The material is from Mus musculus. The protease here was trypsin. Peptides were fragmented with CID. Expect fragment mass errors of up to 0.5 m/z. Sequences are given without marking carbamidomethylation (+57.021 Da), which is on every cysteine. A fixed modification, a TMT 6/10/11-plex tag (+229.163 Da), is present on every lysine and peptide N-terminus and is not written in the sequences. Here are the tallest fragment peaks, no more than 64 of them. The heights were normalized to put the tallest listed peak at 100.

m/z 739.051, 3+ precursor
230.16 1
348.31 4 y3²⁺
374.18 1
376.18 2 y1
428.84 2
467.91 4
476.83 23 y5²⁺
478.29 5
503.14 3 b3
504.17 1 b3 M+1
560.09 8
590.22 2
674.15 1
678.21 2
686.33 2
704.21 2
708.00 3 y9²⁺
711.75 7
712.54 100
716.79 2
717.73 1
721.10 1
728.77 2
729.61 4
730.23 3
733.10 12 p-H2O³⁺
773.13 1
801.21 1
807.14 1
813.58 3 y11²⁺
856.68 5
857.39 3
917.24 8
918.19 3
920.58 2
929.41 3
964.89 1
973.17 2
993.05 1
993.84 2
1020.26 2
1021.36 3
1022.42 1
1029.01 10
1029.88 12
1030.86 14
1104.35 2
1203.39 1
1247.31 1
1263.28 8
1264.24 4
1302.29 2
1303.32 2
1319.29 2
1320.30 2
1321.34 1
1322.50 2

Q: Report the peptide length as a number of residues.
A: It has 15 residues.

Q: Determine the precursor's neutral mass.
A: 2214.131 Da, from (m/z − 1.00728) × 3.

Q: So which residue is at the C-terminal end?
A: The residue is lysine (K).

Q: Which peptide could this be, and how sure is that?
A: GSESPNSFLDQEYRK (confidence 99%)

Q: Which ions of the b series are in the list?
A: b3.